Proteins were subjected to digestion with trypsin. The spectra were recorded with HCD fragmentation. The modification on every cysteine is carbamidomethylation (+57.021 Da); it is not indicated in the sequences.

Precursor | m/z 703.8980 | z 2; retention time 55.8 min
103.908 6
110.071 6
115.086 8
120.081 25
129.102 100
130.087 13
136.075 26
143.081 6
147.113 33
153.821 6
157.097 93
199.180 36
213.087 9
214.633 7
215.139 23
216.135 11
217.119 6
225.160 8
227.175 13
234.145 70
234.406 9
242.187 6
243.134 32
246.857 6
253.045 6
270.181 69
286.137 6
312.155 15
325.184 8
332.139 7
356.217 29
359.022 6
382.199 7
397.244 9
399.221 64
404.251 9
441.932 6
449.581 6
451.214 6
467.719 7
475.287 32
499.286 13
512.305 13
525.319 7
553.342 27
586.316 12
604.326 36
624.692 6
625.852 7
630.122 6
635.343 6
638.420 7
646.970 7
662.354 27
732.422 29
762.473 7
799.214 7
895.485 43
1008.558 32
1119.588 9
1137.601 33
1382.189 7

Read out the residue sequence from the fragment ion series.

The precursor appears at m/z 703.8980 with charge 2+; its neutral mass is 1405.781 Da.

Take water plus a proton (19.018) as the start and read the y series from the C-terminus:
y1 147.113: +128.095 = K
y2 234.145: +87.032 = S
y4 404.251: +170.106 = a gap that fits A + V, or G + L/I (order open)
y5 475.287: +71.036 = A
y6 604.326: +129.039 = E
y7 732.422: +128.096 = K
y8 895.485: +163.063 = Y
y9 1008.558: +113.073 = L/I
y10 1137.601: +129.043 = E
Subtracting the last y ion from MH+: 269.19 = a gap that fits L/I + R (order open)

b series, read from the N-terminus, beginning at a proton (1.007):
b? 157.097: +156.090 = a gap that fits R, or G + V (order open)
b? 270.181: +113.084 = L/I
b? 399.221: +129.040 = E
b? 512.305: +113.084 = L/I

Sequence with mass gaps: [156.090]LELYKEA[170.106]SK. Each L may be isoleucine.

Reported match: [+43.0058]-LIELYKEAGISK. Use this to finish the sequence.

[+43.0058]-L accounts for the 156.090 gap (calc. 156.090).
GI accounts for the 170.106 gap (calc. 170.106).
The peptide's calculated mass is 1405.782 Da.

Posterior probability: 0.99
Assignments: a1 129.102; y1-NH3 130.087; immonium Y 136.075; y1 147.113; b1 157.097; int IE-CO 215.139; y2-H2O 216.135; y2-NH3 217.119; y2 234.145; a2 242.187; int IE 243.134; b2 270.181; int IEL 356.217; b3 399.221; y4 404.251; y5 475.287; b4 512.305; y6-H2O 586.316; y6 604.326; y11^2 625.852; y7 732.422; y8 895.485; y9 1008.558; y10-H2O 1119.588; y10 1137.601